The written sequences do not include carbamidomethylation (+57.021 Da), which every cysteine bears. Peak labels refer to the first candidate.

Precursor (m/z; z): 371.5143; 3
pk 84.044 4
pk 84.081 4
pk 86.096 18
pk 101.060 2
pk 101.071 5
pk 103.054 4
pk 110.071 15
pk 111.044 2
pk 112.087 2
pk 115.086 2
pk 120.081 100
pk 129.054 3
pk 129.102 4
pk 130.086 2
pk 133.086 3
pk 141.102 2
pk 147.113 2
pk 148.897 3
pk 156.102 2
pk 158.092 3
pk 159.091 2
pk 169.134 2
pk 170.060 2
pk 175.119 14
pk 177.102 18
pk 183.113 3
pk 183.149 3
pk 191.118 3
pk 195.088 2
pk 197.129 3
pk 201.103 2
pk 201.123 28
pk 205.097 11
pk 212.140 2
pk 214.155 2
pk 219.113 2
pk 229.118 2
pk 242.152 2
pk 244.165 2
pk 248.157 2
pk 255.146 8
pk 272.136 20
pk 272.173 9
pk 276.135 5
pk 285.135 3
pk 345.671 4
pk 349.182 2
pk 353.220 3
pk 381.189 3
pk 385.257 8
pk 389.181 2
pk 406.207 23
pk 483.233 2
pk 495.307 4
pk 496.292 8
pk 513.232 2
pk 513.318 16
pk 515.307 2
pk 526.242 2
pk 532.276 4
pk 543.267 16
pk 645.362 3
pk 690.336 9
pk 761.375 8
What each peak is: 175.12 = y1 +R; 349.18 = y3 +SS; 406.21 = y4 +G; 543.27 = y5 +H; 272.14 = y5^2; 690.34 = y6 +F; 345.67 = y6^2; 761.38 = y7 +A; 381.19 = y7^2; 483.23 = y9^2 +GF; 205.10 = b2 +FG; 158.09 = y1-NH3; 389.18 = y4-NH3; 526.24 = y5-NH3; 177.10 = a2; 191.12 = FA-CO internal; 195.09 = HG internal; 219.11 = FA internal; 276.14 = GFA internal; 285.14 = FH internal; 110.07 = immonium H; 112.09 = immonium R-NH3; 120.08 = immonium F
Ranked matches:
1) FGFAFHGSSR (confident)
Explained intensity: 59%; Backbone bonds with an ion: 8 of 9; Protein match: Thrombospondin type 1 domain-containing protein (TGME49_209060, S8GKK0); Residues: 58-67

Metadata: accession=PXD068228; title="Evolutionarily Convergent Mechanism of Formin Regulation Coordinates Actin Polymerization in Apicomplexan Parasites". The specimen is from Toxoplasma gondii ME49. Sample conditions: strain: ME49; extract: in-gel tryptic digest. For digestion, trypsin was used. Spectra from Orbitrap Eclipse.